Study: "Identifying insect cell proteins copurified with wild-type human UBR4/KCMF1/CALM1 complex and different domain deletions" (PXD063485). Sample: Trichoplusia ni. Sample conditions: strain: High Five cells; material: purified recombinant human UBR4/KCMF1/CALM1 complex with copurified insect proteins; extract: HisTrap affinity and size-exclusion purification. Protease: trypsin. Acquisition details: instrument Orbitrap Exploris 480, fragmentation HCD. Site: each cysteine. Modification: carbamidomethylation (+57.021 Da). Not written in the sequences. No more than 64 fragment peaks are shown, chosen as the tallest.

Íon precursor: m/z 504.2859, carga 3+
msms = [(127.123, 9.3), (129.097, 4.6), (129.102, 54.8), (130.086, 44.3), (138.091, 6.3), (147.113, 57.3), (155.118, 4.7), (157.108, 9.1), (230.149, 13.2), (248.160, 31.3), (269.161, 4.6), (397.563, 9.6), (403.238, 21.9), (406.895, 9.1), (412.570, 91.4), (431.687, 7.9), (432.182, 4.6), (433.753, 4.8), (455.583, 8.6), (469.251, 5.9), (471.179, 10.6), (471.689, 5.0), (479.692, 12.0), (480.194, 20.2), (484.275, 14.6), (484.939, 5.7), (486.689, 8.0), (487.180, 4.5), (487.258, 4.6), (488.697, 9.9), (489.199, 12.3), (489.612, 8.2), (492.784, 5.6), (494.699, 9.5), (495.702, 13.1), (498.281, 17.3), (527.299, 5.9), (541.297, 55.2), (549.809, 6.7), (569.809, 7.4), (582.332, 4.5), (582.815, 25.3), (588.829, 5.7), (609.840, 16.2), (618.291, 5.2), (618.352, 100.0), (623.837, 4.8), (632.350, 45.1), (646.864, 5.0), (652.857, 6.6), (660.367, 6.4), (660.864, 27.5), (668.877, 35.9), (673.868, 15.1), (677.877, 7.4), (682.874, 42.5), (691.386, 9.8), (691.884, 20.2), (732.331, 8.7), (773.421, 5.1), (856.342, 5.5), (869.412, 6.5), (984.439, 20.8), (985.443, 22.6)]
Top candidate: RPNTIRAGTNT[Dehydrated]VTK
Confidence: 90%
Calculated mass: 1509.8376 Da; Mass error: -1.1 ppm; Share of listed intensity explained: 44%; Bonds covered: 10 of 13; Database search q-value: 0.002; Source protein: 60S ribosomal protein L7a (LOC113494564, A0A7E5VKL9); Neutral mass: 1509.836 Da
Identified fragments:
- 129.102: y1-H2O
- 130.086: y1-NH3
- 147.113: y1
- 230.149: y2-H2O
- 248.160: y2
- 433.753: b8 2+
- 469.251: b4
- 484.275: b9 2+
- 498.281: parent-H2O 3+
- 541.297: b10 2+
- 582.332: b5
- 582.815: b11 2+
- 623.837: b12-NH3 2+
- 632.350: b12 2+
- 668.877: y13-H2O 2+
- 673.868: b13-H2O 2+
- 677.877: y13 2+
- 682.874: b13 2+
- 773.421: y8